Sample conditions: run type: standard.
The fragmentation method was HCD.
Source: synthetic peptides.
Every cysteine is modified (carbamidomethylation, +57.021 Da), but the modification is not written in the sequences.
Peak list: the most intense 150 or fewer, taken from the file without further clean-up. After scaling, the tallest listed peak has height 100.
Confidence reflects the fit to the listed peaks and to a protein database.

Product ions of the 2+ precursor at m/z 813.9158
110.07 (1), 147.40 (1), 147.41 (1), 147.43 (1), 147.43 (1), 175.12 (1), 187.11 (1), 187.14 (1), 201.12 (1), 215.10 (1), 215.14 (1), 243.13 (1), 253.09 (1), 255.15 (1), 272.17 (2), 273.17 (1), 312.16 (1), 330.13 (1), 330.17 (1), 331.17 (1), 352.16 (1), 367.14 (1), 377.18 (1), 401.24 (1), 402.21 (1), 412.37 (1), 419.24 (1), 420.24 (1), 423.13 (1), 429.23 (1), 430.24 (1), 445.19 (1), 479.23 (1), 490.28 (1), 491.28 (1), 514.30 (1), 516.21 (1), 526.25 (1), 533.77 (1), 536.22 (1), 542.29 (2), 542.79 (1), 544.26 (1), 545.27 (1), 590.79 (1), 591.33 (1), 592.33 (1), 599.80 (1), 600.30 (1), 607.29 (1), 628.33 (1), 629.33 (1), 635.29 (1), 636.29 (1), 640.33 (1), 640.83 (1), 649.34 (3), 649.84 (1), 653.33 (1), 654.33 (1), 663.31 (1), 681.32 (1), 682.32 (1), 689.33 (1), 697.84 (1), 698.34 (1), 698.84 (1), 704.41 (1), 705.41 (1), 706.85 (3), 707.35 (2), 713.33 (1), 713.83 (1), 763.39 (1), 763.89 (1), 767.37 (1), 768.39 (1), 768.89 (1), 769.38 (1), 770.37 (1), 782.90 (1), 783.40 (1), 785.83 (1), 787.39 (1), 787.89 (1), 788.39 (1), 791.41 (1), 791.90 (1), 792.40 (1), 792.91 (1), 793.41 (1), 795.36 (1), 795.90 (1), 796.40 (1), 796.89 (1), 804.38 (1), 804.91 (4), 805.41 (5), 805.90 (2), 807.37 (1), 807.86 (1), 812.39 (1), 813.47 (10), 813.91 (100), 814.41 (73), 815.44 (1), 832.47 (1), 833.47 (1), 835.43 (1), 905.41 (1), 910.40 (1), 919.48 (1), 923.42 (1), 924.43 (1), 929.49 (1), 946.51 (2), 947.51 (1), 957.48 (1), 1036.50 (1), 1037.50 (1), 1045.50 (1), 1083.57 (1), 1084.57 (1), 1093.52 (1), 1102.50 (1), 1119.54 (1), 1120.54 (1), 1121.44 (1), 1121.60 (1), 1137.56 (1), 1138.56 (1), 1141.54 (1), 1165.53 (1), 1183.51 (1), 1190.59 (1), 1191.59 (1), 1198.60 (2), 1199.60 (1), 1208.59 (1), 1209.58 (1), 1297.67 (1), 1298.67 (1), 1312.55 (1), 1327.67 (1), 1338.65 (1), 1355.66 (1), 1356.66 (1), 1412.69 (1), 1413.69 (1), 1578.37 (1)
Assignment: TLDVDHNQLTAFPR - almost certain
Mass error: +0.5 ppm
Bond coverage: 13 of 13
Neutral mass: 1625.817 Da
Residues whose order the peaks leave open: none
Annotated peaks: 813.91 parent 2+; 814.41 parent 2+ M+1; 805.41 parent-NH3 2+; 804.91 parent-H2O 2+; 706.85 y12 2+; 649.34 y11 2+; 707.35 y12 2+ M+1; 805.90 parent-NH3 2+ M+1; 542.29 y9 2+; 946.51 y8; 1198.60 y10; 272.17 y2; 330.17 b3; 1083.57 y9; 649.84 y11 2+ M+1; 599.80 y10 2+; 591.33 y5; 681.32 b6; 1355.66 b12; 419.24 y3; 542.79 y9 2+ M+1; 832.47 y7; 704.41 y6; 1036.50 b9; 795.36 b7; 187.14 a2; 1199.60 y10 M+1; 763.39 y13 2+; 923.42 b8; 490.28 y4; 215.14 b2; 947.51 y8 M+1; 1084.57 y9 M+1; 544.26 b5; 1208.59 b11; 1356.66 b12 M+1; 1412.69 y12; 600.30 y10 2+ M+1; 653.33 a6; 255.15 y2-NH3; 429.23 b4; 698.34 y12-NH3 2+; 401.24 a4; 175.12 y1; 763.89 y13 2+ M+1; 1037.50 b9 M+1; 833.47 y7 M+1; 1297.67 y11; 1137.56 b10; 1190.59 b11-H2O; 592.33 y5 M+1; 1413.69 y12 M+1; 640.33 y11-H2O 2+; 1119.54 b10-H2O; 1209.58 b11 M+1; 682.32 b6 M+1; 420.24 y3 M+1; 705.41 y6 M+1; 330.13 int DVD; 533.77 y9-NH3 2+; 698.84 y12-NH3 2+ M+1; 697.84 y12-H2O 2+; 654.33 a6 M+1; 924.43 b8 M+1; 110.07 immonium H; 273.17 y2 M+1; 491.28 y4 M+1; 1298.67 y11 M+1; 187.11 int DV-CO; 929.49 y8-NH3; 1138.56 b10 M+1; 331.17 b3 M+1; 402.21 y3-NH3; 215.10 int DV; 1191.59 b11-H2O M+1; 1327.67 a12; 590.79 y10-H2O 2+; 767.37 a7; 430.24 b4 M+1; 905.41 b8-H2O; 526.25 b5-H2O; 352.16 int VDH; 663.31 b6-H2O; 312.16 b3-H2O; 545.27 b5 M+1; 1120.54 b10-H2O M+1; 253.09 int DH; 367.14 int DHN